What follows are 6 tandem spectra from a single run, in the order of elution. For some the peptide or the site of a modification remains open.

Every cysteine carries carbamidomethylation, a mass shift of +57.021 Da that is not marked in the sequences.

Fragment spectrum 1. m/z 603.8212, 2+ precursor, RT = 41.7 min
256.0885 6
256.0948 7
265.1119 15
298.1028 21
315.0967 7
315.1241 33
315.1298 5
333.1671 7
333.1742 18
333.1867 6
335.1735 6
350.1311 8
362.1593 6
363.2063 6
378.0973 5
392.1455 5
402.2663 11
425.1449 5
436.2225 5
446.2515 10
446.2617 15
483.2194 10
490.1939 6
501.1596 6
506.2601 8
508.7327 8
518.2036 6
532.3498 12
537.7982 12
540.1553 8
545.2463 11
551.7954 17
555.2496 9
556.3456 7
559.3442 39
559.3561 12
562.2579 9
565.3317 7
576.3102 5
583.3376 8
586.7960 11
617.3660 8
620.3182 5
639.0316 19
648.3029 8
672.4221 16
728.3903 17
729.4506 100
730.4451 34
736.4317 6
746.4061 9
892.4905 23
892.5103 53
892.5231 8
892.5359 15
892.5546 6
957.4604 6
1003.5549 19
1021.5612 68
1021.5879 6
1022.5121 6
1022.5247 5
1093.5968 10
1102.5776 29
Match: NAEYGLLIGEK
Certainty: near certain
Competing matches: none found
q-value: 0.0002 | Neutral mass: 1205.628 Da
Labelled peaks:
256.0885 6 ?
256.0948 7 ?
265.1119 15 ?
298.1028 21 b3-NH3
315.0967 7 ?
315.1241 33 ?
315.1298 5 b3
333.1671 7 ?
333.1742 18 y3
333.1867 6 ?
335.1735 6 ?
350.1311 8 ?
362.1593 6 ?
363.2063 6 ?
378.0973 5 ?
392.1455 5 ?
402.2663 11 ?
425.1449 5 ?
436.2225 5 ?
446.2515 10 ?
446.2617 15 y4
483.2194 10 ?
490.1939 6 ?
501.1596 6 ?
506.2601 8 ?
508.7327 8 ?
518.2036 6 ?
532.3498 12 ?
537.7982 12 y10-H2O++
540.1553 8 ?
545.2463 11 ?
551.7954 17 ?
555.2496 9 ?
556.3456 7 ?
559.3442 39 y5
559.3561 12 ?
562.2579 9 ?
565.3317 7 ?
576.3102 5 ?
583.3376 8 ?
586.7960 11 ?
617.3660 8 ?
620.3182 5 ?
639.0316 19 ?
648.3029 8 b6
672.4221 16 y6
728.3903 17 ?
729.4506 100 y7
730.4451 34 ?
736.4317 6 ?
746.4061 9 ?
892.4905 23 ?
892.5103 53 y8
892.5231 8 ?
892.5359 15 ?
892.5546 6 ?
957.4604 6 ?
1003.5549 19 y9-H2O
1021.5612 68 y9
1021.5879 6 ?
1022.5121 6 ?
1022.5247 5 ?
1093.5968 10 ?
1102.5776 29 ?

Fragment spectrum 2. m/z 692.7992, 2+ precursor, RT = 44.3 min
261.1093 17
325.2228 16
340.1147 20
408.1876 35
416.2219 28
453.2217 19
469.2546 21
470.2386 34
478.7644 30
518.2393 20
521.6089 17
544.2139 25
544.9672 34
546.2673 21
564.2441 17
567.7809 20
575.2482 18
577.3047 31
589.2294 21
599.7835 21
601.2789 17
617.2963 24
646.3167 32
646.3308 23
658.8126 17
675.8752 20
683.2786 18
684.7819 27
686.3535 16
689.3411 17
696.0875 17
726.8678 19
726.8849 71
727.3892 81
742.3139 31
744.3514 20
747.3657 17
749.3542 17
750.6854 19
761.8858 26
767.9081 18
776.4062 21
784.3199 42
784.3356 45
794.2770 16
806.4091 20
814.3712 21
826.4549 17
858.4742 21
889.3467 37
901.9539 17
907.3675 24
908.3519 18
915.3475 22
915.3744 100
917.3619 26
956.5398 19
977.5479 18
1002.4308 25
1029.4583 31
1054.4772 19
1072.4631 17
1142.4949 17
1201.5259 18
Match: NAGNLMTDDMFR
Certainty: very likely
Competing matches: none found
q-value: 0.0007 | Neutral mass: 1383.584 Da
Labelled peaks:
261.1093 17 ?
325.2228 16 ?
340.1147 20 ?
408.1876 35 ?
416.2219 28 ?
453.2217 19 y3
469.2546 21 ?
470.2386 34 b5
478.7644 30 ?
518.2393 20 ?
521.6089 17 ?
544.2139 25 ?
544.9672 34 ?
546.2673 21 ?
564.2441 17 ?
567.7809 20 ?
575.2482 18 ?
577.3047 31 ?
589.2294 21 ?
599.7835 21 ?
601.2789 17 b6
617.2963 24 ?
646.3167 32 ?
646.3308 23 ?
658.8126 17 ?
675.8752 20 ?
683.2786 18 y5
684.7819 27 ?
686.3535 16 ?
689.3411 17 ?
696.0875 17 ?
726.8678 19 ?
726.8849 71 ?
727.3892 81 ?
742.3139 31 ?
744.3514 20 ?
747.3657 17 ?
749.3542 17 ?
750.6854 19 ?
761.8858 26 ?
767.9081 18 ?
776.4062 21 ?
784.3199 42 ?
784.3356 45 y6
794.2770 16 ?
806.4091 20 ?
814.3712 21 ?
826.4549 17 ?
858.4742 21 ?
889.3467 37 ?
901.9539 17 ?
907.3675 24 ?
908.3519 18 ?
915.3475 22 b9-NH3
915.3744 100 y7
917.3619 26 ?
956.5398 19 ?
977.5479 18 ?
1002.4308 25 ?
1029.4583 31 ?
1054.4772 19 ?
1072.4631 17 ?
1142.4949 17 y9
1201.5259 18 ?

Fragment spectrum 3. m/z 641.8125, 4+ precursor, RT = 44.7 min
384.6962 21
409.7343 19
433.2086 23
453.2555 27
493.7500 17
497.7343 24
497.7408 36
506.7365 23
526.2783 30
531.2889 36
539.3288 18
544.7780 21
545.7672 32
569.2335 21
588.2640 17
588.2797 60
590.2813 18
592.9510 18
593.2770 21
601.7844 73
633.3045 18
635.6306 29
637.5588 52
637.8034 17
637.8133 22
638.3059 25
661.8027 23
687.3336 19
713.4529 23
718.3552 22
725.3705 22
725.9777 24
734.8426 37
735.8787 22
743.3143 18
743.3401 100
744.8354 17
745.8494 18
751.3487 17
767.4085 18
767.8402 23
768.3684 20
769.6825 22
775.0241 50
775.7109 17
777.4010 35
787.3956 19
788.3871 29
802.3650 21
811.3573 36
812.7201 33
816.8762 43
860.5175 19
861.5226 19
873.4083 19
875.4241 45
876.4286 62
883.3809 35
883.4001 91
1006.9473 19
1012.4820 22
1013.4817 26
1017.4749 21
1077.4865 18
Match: KLANKDDFFYFYHSAGELNER
Certainty: near certain
Competing matches: none found
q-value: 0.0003 | Neutral mass: 2563.221 Da
Labelled peaks:
384.6962 21 b7-NH3++
409.7343 19 ?
433.2086 23 ?
453.2555 27 ?
493.7500 17 ?
497.7343 24 ?
497.7408 36 y9-H2O++
506.7365 23 y9++
526.2783 30 ?
531.2889 36 y4
539.3288 18 ?
544.7780 21 ?
545.7672 32 ?
569.2335 21 ?
588.2640 17 ?
588.2797 60 y10++
590.2813 18 ?
592.9510 18 b14+++
593.2770 21 ?
601.7844 73 ?
633.3045 18 ?
635.6306 29 b16+++
637.5588 52 parent-NH3++++
637.8034 17 ?
637.8133 22 parent-NH3++++ 13C
638.3059 25 ?
661.8027 23 y11++
687.3336 19 ?
713.4529 23 ?
718.3552 22 ?
725.3705 22 ?
725.9777 24 ?
734.8426 37 y12-NH3++
735.8787 22 ?
743.3143 18 ?
743.3401 100 y12++
744.8354 17 ?
745.8494 18 ?
751.3487 17 y18+++
767.4085 18 b7-H2O
767.8402 23 ?
768.3684 20 b12-NH3++
769.6825 22 ?
775.0241 50 y19+++
775.7109 17 ?
777.4010 35 ?
787.3956 19 ?
788.3871 29 y7
802.3650 21 ?
811.3573 36 ?
812.7201 33 y20+++
816.8762 43 y13++
860.5175 19 ?
861.5226 19 ?
873.4083 19 ?
875.4241 45 y8
876.4286 62 ?
883.3809 35 ?
883.4001 91 ?
1006.9473 19 ?
1012.4820 22 y9
1013.4817 26 y9 13C
1017.4749 21 b17++
1077.4865 18 ?

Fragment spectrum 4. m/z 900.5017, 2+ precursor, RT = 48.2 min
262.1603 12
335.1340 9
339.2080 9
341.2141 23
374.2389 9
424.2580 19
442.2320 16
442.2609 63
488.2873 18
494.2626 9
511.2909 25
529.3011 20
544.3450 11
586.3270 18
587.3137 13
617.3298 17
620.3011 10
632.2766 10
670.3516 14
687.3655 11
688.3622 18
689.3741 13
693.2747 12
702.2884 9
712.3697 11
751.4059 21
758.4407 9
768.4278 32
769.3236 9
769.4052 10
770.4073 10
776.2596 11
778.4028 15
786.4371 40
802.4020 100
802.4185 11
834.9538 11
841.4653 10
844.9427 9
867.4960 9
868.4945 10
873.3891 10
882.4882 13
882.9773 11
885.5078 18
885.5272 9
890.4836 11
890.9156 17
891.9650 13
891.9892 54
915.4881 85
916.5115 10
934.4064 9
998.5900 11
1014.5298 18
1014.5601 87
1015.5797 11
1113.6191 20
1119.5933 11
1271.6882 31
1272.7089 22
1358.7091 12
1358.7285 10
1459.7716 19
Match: LNLTSGTVVINAENLGGK
Certainty: near certain
Competing matches: none found
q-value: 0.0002 | Neutral mass: 1798.989 Da
Labelled peaks:
262.1603 12 ?
335.1340 9 ?
339.2080 9 ?
341.2141 23 b3
374.2389 9 y4
424.2580 19 b4-H2O
442.2320 16 ?
442.2609 63 b4
488.2873 18 y5
494.2626 9 ?
511.2909 25 b5-H2O
529.3011 20 b5
544.3450 11 ?
586.3270 18 b6
587.3137 13 ?
617.3298 17 y6
620.3011 10 ?
632.2766 10 ?
670.3516 14 b7-NH3
687.3655 11 b7
688.3622 18 y7
689.3741 13 ?
693.2747 12 ?
702.2884 9 ?
712.3697 11 ?
751.4059 21 ?
758.4407 9 a8
768.4278 32 b8-H2O
769.3236 9 ?
769.4052 10 b8-NH3
770.4073 10 ?
776.2596 11 ?
778.4028 15 ?
786.4371 40 b8
802.4020 100 y8
802.4185 11 ?
834.9538 11 y17-H2O++
841.4653 10 ?
844.9427 9 ?
867.4960 9 b9-H2O
868.4945 10 b9-NH3
873.3891 10 ?
882.4882 13 ?
882.9773 11 ?
885.5078 18 b9
885.5272 9 ?
890.4836 11 ?
890.9156 17 ?
891.9650 13 ?
891.9892 54 parent-NH3++
915.4881 85 y9
916.5115 10 ?
934.4064 9 ?
998.5900 11 b10
1014.5298 18 ?
1014.5601 87 y10
1015.5797 11 ?
1113.6191 20 y11
1119.5933 11 ?
1271.6882 31 y13
1272.7089 22 ?
1358.7091 12 ?
1358.7285 10 y14
1459.7716 19 y15

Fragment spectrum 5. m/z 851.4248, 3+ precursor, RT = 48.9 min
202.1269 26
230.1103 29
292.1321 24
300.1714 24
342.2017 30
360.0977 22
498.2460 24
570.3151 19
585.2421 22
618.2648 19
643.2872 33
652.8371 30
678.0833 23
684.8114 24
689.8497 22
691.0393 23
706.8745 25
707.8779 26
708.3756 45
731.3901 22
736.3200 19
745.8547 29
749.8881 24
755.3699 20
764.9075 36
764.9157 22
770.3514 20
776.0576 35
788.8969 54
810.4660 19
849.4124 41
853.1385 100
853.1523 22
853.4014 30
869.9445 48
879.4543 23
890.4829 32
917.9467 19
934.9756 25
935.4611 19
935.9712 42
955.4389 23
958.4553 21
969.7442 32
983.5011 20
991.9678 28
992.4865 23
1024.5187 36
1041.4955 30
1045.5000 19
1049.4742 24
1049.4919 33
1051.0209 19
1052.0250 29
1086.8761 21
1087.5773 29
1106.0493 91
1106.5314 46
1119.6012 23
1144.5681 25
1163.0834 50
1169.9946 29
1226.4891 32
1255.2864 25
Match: DLIIDDEYGTISNEATVEEVAKK
Certainty: toss-up
Competing matches: none found
Neutral mass: 2551.253 Da
Labelled peaks:
202.1269 26 ?
230.1103 29 ?
292.1321 24 ?
300.1714 24 ?
342.2017 30 b3
360.0977 22 ?
498.2460 24 ?
570.3151 19 b5
585.2421 22 ?
618.2648 19 ?
643.2872 33 ?
652.8371 30 y12++
678.0833 23 ?
684.8114 24 ?
689.8497 22 ?
691.0393 23 ?
706.8745 25 ?
707.8779 26 ?
708.3756 45 ?
731.3901 22 ?
736.3200 19 ?
745.8547 29 ?
749.8881 24 ?
755.3699 20 ?
764.9075 36 ?
764.9157 22 ?
770.3514 20 ?
776.0576 35 ?
788.8969 54 ?
810.4660 19 ?
849.4124 41 ?
853.1385 100 ?
853.1523 22 ?
853.4014 30 ?
869.9445 48 y16++
879.4543 23 ?
890.4829 32 ?
917.9467 19 ?
934.9756 25 ?
935.4611 19 ?
935.9712 42 ?
955.4389 23 ?
958.4553 21 ?
969.7442 32 ?
983.5011 20 ?
991.9678 28 ?
992.4865 23 ?
1024.5187 36 ?
1041.4955 30 ?
1045.5000 19 ?
1049.4742 24 ?
1049.4919 33 y19++
1051.0209 19 ?
1052.0250 29 ?
1086.8761 21 ?
1087.5773 29 ?
1106.0493 91 ?
1106.5314 46 ?
1119.6012 23 ?
1144.5681 25 ?
1163.0834 50 ?
1169.9946 29 ?
1226.4891 32 ?
1255.2864 25 ?

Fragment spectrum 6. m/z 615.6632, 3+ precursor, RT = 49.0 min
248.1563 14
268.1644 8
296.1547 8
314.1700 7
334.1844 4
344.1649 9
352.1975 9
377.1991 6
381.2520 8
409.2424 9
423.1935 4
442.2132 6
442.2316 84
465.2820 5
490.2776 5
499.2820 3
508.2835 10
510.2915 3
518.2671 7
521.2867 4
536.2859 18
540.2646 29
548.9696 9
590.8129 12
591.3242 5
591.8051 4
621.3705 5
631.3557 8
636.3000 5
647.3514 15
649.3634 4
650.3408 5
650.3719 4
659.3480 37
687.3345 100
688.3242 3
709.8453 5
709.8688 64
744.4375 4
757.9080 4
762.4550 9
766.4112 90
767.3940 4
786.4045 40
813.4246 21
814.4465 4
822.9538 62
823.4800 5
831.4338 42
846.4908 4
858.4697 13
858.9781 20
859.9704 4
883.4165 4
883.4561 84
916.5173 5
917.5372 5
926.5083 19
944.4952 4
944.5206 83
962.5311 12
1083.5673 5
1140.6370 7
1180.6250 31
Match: EAIITHPSLPVFYETK
Certainty: near certain
Competing matches: none found
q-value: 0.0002 | Neutral mass: 1843.968 Da
Labelled peaks:
248.1563 14 y2
268.1644 8 ?
296.1547 8 ?
314.1700 7 b3
334.1844 4 ITH-H2O internal
344.1649 9 ?
352.1975 9 ITH internal
377.1991 6 y3
381.2520 8 ?
409.2424 9 b4-H2O
423.1935 4 ?
442.2132 6 ?
442.2316 84 y7++
465.2820 5 IITH internal
490.2776 5 ?
499.2820 3 ?
508.2835 10 ?
510.2915 3 b5-H2O
518.2671 7 ?
521.2867 4 b10-H2O++
536.2859 18 ?
540.2646 29 y4
548.9696 9 y14+++
590.8129 12 y10++
591.3242 5 ?
591.8051 4 ?
621.3705 5 ?
631.3557 8 ?
636.3000 5 PVFYE internal
647.3514 15 b6-H2O
649.3634 4 ?
650.3408 5 y11-H2O++
650.3719 4 ?
659.3480 37 y11++
687.3345 100 y5
688.3242 3 ?
709.8453 5 ?
709.8688 64 y12++
744.4375 4 ?
757.9080 4 y13-NH3++
762.4550 9 ?
766.4112 90 y13++
767.3940 4 ?
786.4045 40 y6
813.4246 21 ?
814.4465 4 y14-NH3++
822.9538 62 y14++
823.4800 5 ?
831.4338 42 b8-H2O
846.4908 4 ?
858.4697 13 y15++
858.9781 20 y15++ 13C
859.9704 4 ?
883.4165 4 ?
883.4561 84 y7
916.5173 5 ?
917.5372 5 ?
926.5083 19 ?
944.4952 4 ?
944.5206 83 b9-H2O
962.5311 12 b9
1083.5673 5 y9
1140.6370 7 b11-H2O
1180.6250 31 y10

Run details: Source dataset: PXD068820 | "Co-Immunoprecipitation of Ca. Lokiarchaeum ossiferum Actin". The sample derives from Candidatus Lokiarchaeum ossiferum. Recorded for this sample: material: formaldehyde-crosslinked cell lysate; treatment: anti-Lokiactin antibody pull-down; extract: immunoprecipitation, on-bead digest. The proteins underwent trypsin digestion. Data acquired on timsTOF HT.